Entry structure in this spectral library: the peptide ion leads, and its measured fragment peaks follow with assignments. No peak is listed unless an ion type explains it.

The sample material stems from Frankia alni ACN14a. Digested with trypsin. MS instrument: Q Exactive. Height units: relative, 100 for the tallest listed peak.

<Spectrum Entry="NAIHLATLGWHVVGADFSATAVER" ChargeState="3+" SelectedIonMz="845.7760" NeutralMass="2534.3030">
<mz>175.119 186.087 299.172 386.204 436.232 607.826 733.390 828.436 880.456 994.011 995.472 1050.559 1066.512 1077.583 1119.081 1123.542 1222.609 1321.679</mz>
<RelativeIntensity>72.71 23.30 20.38 16.18 24.23 47.49 16.23 45.68 29.45 18.00 22.35 19.98 19.59 25.66 19.53 87.17 100.00 36.18</RelativeIntensity>
<ann>"y1+" "b2+" "b3+" "y3-NH3+" "b4+" "b11++" "y7+" "b16++" "y8+" "y19++" "y9+" "y20++" "y10+" "b10+" "y21++" "y11+" "y12+" "y13+"</ann>
</Spectrum>
How sure: firm, 99%

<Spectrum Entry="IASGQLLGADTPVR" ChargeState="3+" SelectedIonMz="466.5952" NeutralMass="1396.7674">
<mz>101.071 129.066 145.061 157.134 159.077 169.134 175.119 185.129 186.087 187.072 197.129 273.119 288.120 299.172 344.157 354.213 371.241 386.204 429.249 439.229 440.213 457.241 472.287 542.331 552.316 553.304 570.324 587.317 658.352 697.366 715.374 828.457</mz>
<RelativeIntensity>14.05 9.33 7.12 17.85 10.64 15.76 50.44 14.94 7.99 8.42 13.29 22.25 5.74 5.94 10.98 12.71 25.66 12.94 6.92 6.73 9.71 34.35 57.76 8.50 7.86 5.59 22.94 29.66 11.03 12.18 100.00 13.75</RelativeIntensity>
<ann>"immonium Q" "internal GA" "internal SG" "a2+" "internal AS" "internal PV-CO" "y1+" "b2+" "internal GQ" "internal AD" "internal PV" "internal SGQ" "internal ADT" "internal GQL" "internal ASGQ" "y3-NH3+" "y3+" "internal SGQL" "a5+" "b5-H2O+" "b5-NH3+" "b5+" "y4+" "a6+" "b6-H2O+" "b6-NH3+" "b6+" "y5+" "y6+" "y7-H2O+" "y7+" "y8+"</ann>
</Spectrum>
How sure: firm, 99%

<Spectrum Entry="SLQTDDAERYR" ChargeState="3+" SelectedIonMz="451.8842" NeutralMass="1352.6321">
<mz>101.072 112.087 157.109 158.093 159.076 173.129 175.119 187.071 201.123 242.150 247.646 338.182 347.685 405.199 462.712 477.256 513.236 568.261 568.755 577.266 606.300 633.805 677.336 694.362 792.361 907.389</mz>
<RelativeIntensity>10.32 2.75 1.15 2.38 5.01 100.00 12.78 1.00 13.40 1.09 4.50 3.28 24.07 20.04 8.58 3.15 33.08 25.93 47.31 35.40 5.02 2.07 2.89 2.48 3.43 2.33</RelativeIntensity>
<ann>"immonium Q" "immonium R-NH3" "y1-H2O+" "y1-NH3+" "internal DA-CO" "a2+" "y1+" "internal DA" "b2+" "internal LQ" "y3++" "y2+" "y5++" "y6++" "y7++" "y3-NH3+" "y8++" "y9-H2O++" "y9-NH3++" "y9++" "y4-NH3+" "y10++" "y5-NH3+" "y5+" "y6-NH3+" "y7-NH3+"</ann>
</Spectrum>
How sure: firm, 99%

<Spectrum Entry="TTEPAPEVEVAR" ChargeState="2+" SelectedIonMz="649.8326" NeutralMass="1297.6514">
<mz>102.055 112.087 141.102 169.097 175.121 185.092 199.107 203.103 227.102 298.139 300.155 314.134 345.224 400.219 435.739 457.244 474.267 484.266 573.337 702.378 799.430 870.471 967.520 1078.542 1096.556</mz>
<RelativeIntensity>14.29 4.60 15.35 20.49 36.10 71.62 4.93 19.28 13.84 4.43 10.69 24.20 6.41 71.00 7.51 24.17 13.02 10.88 19.52 6.86 76.83 13.54 100.00 4.05 10.57</RelativeIntensity>
<ann>"immonium E" "immonium R-NH3" "internal PA-CO" "internal PA" "y1+" "b2-H2O+" "internal EP-CO" "b2+" "internal EP" "internal EPA" "internal EVA" "b3-H2O+" "y3+" "y7++" "y8++" "y4-NH3+" "y4+" "y9++" "y5+" "y6+" "y7+" "y8+" "y9+" "y10-H2O+" "y10+"</ann>
</Spectrum>
How sure: firm, 99%